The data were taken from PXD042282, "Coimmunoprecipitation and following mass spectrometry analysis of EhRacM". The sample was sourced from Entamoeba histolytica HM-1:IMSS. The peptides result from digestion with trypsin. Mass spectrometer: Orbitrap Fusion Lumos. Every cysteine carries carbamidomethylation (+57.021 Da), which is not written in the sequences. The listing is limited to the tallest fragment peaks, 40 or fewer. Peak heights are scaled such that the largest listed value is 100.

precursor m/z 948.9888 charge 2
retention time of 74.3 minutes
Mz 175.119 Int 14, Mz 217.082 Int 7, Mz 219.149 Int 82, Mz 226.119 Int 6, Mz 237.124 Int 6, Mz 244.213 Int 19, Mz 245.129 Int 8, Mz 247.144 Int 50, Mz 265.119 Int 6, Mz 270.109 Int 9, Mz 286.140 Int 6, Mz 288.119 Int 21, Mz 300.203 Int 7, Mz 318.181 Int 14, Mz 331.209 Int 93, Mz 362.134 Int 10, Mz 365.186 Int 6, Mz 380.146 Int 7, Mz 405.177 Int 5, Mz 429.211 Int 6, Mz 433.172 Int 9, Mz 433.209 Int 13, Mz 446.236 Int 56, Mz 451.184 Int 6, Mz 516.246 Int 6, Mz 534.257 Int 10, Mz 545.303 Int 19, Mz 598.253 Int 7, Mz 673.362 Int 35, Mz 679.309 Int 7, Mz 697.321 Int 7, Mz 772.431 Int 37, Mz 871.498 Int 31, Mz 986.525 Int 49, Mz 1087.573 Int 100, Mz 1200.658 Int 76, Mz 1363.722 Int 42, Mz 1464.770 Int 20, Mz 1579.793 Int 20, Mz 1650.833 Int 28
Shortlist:
* FVADTYLTDVVQVN[+0.9840]GVR - very high, 99%
Mods: deamidation on N14; Precursor error: +0.1 ppm; Backbone bonds with an ion: 14 of 16; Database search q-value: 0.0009; Source protein: Purine nucleoside phosphorylase, putative (EHI_130930, C4LXG1); Residues: 31-47; Protein's organism: Entamoeba histolytica
Ion assignments:
175.119: y1
217.082: internal DT
219.149: a2
237.124: internal TY-CO
247.144: b2
265.119: internal TY
270.109: internal ADT-H2O
286.140: internal VAD
288.119: internal ADT
318.181: b3
331.209: y3
362.134: internal DTY-H2O
380.146: internal DTY
429.211: y4-NH3
433.209: b4
446.236: y4
451.184: internal ADTY
516.246: b5-H2O
534.257: b5
545.303: y5
673.362: y6
679.309: b6-H2O
697.321: b6
772.431: y7
871.498: y8
986.525: y9
1087.573: y10
1200.658: y11
1363.722: y12
1464.770: y13
1579.793: y14
1650.833: y15